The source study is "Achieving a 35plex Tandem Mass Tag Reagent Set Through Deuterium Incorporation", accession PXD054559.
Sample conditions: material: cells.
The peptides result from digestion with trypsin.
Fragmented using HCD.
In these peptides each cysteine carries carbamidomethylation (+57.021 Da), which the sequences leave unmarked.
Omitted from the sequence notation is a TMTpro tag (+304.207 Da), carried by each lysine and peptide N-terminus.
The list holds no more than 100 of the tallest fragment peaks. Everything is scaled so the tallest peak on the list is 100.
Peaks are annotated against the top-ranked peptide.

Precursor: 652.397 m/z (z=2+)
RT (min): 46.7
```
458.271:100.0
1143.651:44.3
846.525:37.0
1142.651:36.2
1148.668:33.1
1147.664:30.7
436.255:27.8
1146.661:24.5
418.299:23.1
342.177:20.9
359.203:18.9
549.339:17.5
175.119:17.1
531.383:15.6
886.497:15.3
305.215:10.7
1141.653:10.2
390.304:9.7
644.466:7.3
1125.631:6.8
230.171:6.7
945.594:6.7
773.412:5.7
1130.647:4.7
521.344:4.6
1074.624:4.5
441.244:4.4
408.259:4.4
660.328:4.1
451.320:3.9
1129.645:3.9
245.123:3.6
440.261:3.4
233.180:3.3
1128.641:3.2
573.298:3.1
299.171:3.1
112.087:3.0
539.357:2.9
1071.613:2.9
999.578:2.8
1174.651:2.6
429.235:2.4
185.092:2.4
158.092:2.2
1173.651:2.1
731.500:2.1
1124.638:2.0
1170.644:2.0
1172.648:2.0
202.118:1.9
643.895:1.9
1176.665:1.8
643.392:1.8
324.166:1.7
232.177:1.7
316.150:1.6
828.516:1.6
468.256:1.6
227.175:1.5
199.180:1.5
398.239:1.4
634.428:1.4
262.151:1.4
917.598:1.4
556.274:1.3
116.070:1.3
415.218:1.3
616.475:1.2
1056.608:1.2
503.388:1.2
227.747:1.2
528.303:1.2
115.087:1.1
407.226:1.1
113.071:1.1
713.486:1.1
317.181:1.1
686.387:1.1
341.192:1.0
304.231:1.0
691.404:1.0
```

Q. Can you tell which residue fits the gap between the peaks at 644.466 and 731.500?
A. Measured gap 87.034 versus residue mass 87.032: a match to serine (S).

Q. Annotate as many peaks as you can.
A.
- 175.12: y1 +R
- 262.15: y2 +S
- 359.20: y3 +P
- 458.27: y4 +V
- 573.30: y5 +D
- 660.33: y6 +S
- 773.41: y7 +I
- 886.50: y8 +I
- 418.30: b1 +I
- 531.38: b2 +I
- 644.47: b3 +I
- 731.50: b4 +S
- 846.53: b5 +D
- 945.59: b6 +V
- 158.09: y1-17
- 245.12: y2-17
- 341.19: y3-18
- 342.18: y3-17
- 440.26: y4-18
- 441.24: y4-17
- 556.27: y5-17
- 713.49: b4-18
- 828.52: b5-18
- 390.30: a1
- 503.39: a2
- 616.48: a3
- 917.60: a6
- 643.39: precursor-18(2+)
- 185.09: internal PS
- 199.18: internal II-28
- 227.18: internal II
- 316.15: internal ISD
- 415.22: internal ISDV
- 429.24: internal IISD
- 112.09: imm(R-17)
- 305.22: whole tag
- 643.90: precursor-18(2+) 13C

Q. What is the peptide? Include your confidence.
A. IIISDVPSR
Probability: 0.99
Also possible: nothing close

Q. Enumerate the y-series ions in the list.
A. y1, y2, y3, y4, y5, y6, y7 and y8.

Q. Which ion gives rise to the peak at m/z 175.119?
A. Ion y1 is the peak at m/z 175.119: the last residue (R), charge 1+.

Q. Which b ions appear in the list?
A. b1, b2, b3, b4, b5 and b6.